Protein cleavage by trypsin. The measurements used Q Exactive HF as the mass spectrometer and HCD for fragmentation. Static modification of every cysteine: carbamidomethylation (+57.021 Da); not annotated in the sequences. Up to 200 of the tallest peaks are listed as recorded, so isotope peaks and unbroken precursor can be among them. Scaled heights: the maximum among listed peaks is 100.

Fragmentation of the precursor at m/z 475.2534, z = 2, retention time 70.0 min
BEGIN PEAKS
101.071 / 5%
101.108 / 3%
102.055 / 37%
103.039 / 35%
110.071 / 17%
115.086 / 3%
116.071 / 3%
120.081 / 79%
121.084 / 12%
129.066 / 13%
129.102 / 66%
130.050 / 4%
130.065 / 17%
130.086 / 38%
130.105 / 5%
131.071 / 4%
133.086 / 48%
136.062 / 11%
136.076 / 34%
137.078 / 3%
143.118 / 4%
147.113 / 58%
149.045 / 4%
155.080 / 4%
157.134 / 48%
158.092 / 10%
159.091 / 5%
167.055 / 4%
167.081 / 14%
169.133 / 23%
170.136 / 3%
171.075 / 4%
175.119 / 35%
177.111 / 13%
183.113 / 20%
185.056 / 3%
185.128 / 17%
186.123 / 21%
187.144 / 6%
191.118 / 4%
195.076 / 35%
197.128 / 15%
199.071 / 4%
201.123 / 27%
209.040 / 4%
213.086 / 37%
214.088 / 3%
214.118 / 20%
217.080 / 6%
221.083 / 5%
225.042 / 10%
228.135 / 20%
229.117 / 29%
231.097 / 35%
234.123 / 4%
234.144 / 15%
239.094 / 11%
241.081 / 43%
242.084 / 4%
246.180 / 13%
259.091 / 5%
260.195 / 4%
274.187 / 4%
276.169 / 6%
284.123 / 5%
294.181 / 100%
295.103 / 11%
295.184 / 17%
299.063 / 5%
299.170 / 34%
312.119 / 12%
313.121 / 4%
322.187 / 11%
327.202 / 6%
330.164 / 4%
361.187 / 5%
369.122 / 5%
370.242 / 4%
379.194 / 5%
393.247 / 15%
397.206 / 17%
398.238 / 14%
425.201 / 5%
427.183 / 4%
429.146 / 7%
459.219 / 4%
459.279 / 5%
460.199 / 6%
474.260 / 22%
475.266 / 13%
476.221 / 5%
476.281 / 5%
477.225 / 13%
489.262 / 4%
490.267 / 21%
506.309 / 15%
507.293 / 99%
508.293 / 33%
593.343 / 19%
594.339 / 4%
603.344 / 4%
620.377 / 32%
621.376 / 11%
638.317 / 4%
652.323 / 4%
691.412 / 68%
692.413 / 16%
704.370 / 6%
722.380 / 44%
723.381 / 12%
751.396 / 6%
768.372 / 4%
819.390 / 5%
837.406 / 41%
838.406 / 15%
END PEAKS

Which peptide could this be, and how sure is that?
EEAINVFK (prob. 0.99)

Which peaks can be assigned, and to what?
y1 147.113
y2 294.181
y3 393.247
y4 507.293
y5 620.377
y6 691.412
b2 259.091
y1-H2O 129.102
y1-NH3 130.086
y2-H2O 276.169
y4-NH3 490.267
y5-NH3 603.344
b2-H2O 241.081
b3-H2O 312.119
b4-H2O 425.201
b6-H2O 638.317
a1 102.055
a2 231.097
internal AIN 299.170
internal INV 327.202
internal NVF 361.187
internal AINV 398.238
imm(K) 101.108
imm(F) 120.081
imm(F) iso1 121.084
b2-H2O iso1 242.084
y2 iso1 295.184
b3-H2O iso1 313.121
y4 iso1 508.293
y5 iso1 621.376
y6 iso1 692.413
Likely co-fragmented peptide: LDESIAFR (2+), giving y1 175.119, b2 229.117, y2 322.187, y4 506.309, y5 593.343, y6 722.380, y7 837.406